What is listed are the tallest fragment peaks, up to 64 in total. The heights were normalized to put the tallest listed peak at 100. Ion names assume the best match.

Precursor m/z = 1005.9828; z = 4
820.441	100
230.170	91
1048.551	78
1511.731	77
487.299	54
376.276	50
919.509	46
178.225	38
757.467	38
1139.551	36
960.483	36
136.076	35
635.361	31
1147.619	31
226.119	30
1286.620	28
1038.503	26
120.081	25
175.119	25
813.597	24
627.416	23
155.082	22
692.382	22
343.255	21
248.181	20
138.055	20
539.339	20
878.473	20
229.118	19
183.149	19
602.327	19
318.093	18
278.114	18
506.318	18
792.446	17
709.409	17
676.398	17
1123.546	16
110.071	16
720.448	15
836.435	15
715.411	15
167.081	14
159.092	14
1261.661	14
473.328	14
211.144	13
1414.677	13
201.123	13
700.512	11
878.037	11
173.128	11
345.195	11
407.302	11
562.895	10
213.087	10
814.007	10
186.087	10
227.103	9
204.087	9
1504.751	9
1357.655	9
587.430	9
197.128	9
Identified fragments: 175.119 -> y1, 487.299 -> y5, 602.327 -> y6, 715.411 -> y7, 878.473 -> y8, 1038.503 -> y9, 1139.551 -> y10, 1286.620 -> y11, 1357.655 -> y12, 1414.677 -> y13, 1511.731 -> y14, 343.255 -> b1, 506.318 -> b2, 635.361 -> b3, 692.382 -> b4, 820.441 -> b5, 919.509 -> b6, 1048.551 -> b7, 1147.619 -> b8, 1261.661 -> b9, 1504.751 -> b12, 792.446 -> a5, 155.082 -> internal PG, 173.128 -> internal SI-CO, 186.087 -> internal GQ, 201.123 -> internal SI, 226.119 -> internal QP, 229.118 -> internal VE, 278.114 -> internal YN, 120.081 -> Imm-F, 136.076 -> Imm-Y, 230.170 -> cleaved tag
Plausible peptides:
1) [TMT6plex]-IYEGQVEVNGGEYNVESIDGQPGAFTC[Carbamidomethyl]YLDAGLAR - 0.99
Modifications: a TMT 6/10/11-plex tag on the N-terminus and carbamidomethylation on C27; Theoretical neutral mass: 4019.9050 Da; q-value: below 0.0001; Species: Mus musculus; Measured neutral mass: 4019.902 Da

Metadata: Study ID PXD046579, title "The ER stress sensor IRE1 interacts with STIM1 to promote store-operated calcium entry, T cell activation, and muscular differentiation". The sample originates from Mus musculus. The peptides come from proteins digested with trypsin. Recorded with HCD fragmentation (instrument: Orbitrap Fusion Lumos).